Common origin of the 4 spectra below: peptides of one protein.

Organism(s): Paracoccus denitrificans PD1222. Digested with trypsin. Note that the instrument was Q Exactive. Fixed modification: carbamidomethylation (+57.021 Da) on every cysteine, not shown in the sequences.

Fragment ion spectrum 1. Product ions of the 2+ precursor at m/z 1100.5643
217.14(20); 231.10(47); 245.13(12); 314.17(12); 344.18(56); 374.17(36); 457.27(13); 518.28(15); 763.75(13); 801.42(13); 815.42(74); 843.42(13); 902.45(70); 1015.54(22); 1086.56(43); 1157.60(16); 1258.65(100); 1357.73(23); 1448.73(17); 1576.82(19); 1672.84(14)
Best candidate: TELLADAEVTAALSPAEIEEK
Match confidence: 99%
Explained peaks: 1258.65 [y12], 815.42 [y7], 902.45 [y8], 344.18 [b3], 231.10 [b2], 1086.56 [y10], 1357.73 [y13], 1015.54 [y9], 1157.60 [y11], 518.28 [y4], 1672.84 [y16], 457.27 [b4], 843.42 [b8], 314.17 [internal-AEI]

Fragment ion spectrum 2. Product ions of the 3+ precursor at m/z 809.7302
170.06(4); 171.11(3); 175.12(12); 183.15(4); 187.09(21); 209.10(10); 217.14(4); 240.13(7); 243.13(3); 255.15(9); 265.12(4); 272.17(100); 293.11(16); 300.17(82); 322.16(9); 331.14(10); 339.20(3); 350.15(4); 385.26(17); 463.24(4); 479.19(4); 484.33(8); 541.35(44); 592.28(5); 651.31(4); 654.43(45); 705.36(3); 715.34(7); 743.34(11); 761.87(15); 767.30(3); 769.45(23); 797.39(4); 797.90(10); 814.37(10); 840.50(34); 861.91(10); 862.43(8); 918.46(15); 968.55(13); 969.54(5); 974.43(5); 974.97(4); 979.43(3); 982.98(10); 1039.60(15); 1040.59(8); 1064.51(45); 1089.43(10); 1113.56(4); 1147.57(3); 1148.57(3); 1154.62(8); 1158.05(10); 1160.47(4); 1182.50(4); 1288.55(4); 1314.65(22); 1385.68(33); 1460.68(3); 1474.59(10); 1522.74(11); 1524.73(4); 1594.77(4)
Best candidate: IWYEIEAHACDAQADLGVIPR
Match confidence: 99%
Explained peaks: 272.17 [y2], 300.17 [b2], 654.43 [y6], 1064.51 [y19(2+)], 541.35 [y5], 840.50 [y8], 1385.68 [y13], 769.45 [y7], 1314.65 [y12], 385.26 [y3], 293.11 [internal-YE], 761.87 [y14(2+)], 918.46 [y17(2+)], 968.55 [y9], 175.12 [y1], 1522.74 [y14], 861.91 [y16(2+)], 209.10 [internal-AH], 982.98 [y18(2+)], 255.15 [y2-NH3], 322.16 [internal-WY-CO], 1154.62 [y11], 484.33 [y4], 592.28 [b4], 797.39 [y15(2+)], 350.15 [internal-WY], 265.12 [internal-YE-CO], 463.24 [b3], 479.19 [internal-WYE], 705.36 [b5], 243.13 [internal-EI], 171.11 [internal-LG]

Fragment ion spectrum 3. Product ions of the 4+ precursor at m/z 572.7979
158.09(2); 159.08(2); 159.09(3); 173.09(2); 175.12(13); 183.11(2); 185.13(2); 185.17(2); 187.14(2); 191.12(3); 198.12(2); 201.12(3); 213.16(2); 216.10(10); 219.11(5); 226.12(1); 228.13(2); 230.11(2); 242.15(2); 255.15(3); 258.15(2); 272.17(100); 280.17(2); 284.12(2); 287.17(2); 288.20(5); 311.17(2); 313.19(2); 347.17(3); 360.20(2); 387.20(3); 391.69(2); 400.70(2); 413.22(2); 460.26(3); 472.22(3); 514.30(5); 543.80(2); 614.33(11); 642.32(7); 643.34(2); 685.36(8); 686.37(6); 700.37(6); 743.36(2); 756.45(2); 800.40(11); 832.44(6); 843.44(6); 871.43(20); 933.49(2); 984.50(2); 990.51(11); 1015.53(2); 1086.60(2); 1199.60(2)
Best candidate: ARDEVATGAISGAVGTFANIDPR
Match confidence: 99%
Explained peaks: 272.17 [y2], 871.43 [b9], 175.12 [y1], 614.33 [y5], 800.40 [b8], 990.51 [y9], 216.10 [internal-SGA], 685.36 [y6], 642.32 [b6], 832.44 [y7], 843.44 [a9], 700.37 [y14-H2O(2+)], 219.11 [internal-FA], 191.12 [internal-FA-CO], 472.22 [b4], 387.20 [y3], 255.15 [y2-NH3], 201.12 [internal-IS], 173.09 [internal-AT], 391.69 [b8-H2O(2+)], 228.13 [internal-NI], 230.11 [internal-ATG], 984.50 [b10], 159.08 [internal-TG], 158.09 [y1-NH3], 933.49 [y8], 743.36 [b7], 1199.60 [b13], 242.15 [internal-GAI], 185.13 [internal-AI], 400.70 [b8(2+)], 258.15 [internal-ISG], 183.11 [internal-IS-H2O]

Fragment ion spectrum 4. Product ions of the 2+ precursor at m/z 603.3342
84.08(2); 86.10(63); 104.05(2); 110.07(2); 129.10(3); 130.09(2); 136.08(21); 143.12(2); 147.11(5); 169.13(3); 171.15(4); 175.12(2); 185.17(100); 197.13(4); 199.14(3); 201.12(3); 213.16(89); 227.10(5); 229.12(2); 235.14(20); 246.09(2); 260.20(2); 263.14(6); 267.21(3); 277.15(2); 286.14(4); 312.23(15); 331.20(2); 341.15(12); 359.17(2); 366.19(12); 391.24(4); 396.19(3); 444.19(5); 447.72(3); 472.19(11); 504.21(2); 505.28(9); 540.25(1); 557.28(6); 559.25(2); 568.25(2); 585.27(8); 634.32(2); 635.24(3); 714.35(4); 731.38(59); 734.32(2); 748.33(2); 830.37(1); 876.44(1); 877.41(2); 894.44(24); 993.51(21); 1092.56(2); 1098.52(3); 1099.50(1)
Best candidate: LVVYPENMLK
Match confidence: 99%
Explained peaks: 185.17 [a2], 213.16 [b2], 86.10 [L/I immonium], 731.38 [y6], 894.44 [y7], 136.08 [Y immonium], 993.51 [y8], 235.14 [internal-VY-CO], 312.23 [b3], 366.19 [y6(2+)], 341.15 [internal-PEN], 472.19 [internal-PENM], 505.28 [y4], 585.27 [internal-PENML], 263.14 [internal-VY], 227.10 [internal-PE], 147.11 [y1], 391.24 [y3], 171.15 [internal-VV-CO], 714.35 [y6-NH3], 199.14 [internal-VV], 129.10 [y1-H2O], 447.72 [y7(2+)], 634.32 [y5], 260.20 [y2], 246.09 [internal-NM], 877.41 [y7-NH3], 84.08 [K-NH3 immonium], 359.17 [internal-NML], 504.21 [internal-YPEN], 130.09 [y1-NH3], 104.05 [M immonium]

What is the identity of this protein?
Adenylosuccinate lyase (Pden_4463, A1BAI3).

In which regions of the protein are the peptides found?
IWYEIEAHACDAQADLGVIPR (22-42), ARDEVATGAISGAVGTFANIDPR (174-196), LVVYPENMLK (337-346), TELLADAEVTAALSPAEIEEK (394-414).

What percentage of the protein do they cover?
17% of the protein: 75 of 438 residues.